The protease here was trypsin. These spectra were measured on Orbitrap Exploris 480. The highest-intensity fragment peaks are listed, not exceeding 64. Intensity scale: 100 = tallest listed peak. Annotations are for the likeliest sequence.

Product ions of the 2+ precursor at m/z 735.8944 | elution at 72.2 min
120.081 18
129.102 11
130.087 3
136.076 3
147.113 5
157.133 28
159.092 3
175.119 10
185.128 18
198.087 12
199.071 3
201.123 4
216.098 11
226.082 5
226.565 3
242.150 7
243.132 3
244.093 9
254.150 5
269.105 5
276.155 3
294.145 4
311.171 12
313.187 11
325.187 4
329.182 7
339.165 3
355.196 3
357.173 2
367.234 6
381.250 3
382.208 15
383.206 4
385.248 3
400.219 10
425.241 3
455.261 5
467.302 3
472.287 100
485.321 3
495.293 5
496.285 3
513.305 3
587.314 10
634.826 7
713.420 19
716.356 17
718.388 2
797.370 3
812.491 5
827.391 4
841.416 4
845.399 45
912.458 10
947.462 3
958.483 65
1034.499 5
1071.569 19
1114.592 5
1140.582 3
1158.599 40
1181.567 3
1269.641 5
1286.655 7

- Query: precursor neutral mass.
  Result 1469.774 Da; calc: (m/z − 1.00728) × 2.

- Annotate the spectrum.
  a2 157.133, y1 175.119, b2 185.128, internal-QS-H2O 198.087, internal-SL 201.123, internal-QS 216.098, internal-LQ 242.150, internal-LE 243.132, internal-LQS-H2O 311.171, b3 313.187, internal-LQS 329.182, b4-H2O 382.208, b4 400.219, y4-NH3 455.261, y4 472.287, b5-H2O 495.293, b5 513.305, y5 587.314, y11-H2O^2+ 634.826, y6 716.356, y7-H2O 827.391, y7 845.399, y8 958.483, y9 1071.569, y10-H2O 1140.582, y10 1158.599, y11-NH3 1269.641, y11 1286.655

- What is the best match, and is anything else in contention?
  ALQSLLEEDPSLR
How sure: 0.99

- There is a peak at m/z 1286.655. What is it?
  m/z 1286.655 is labelled y11, which refers to the last 11 residues (QSLLEEDPSLR), charge 1+.

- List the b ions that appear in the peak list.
  b2, b3, b4 and b5.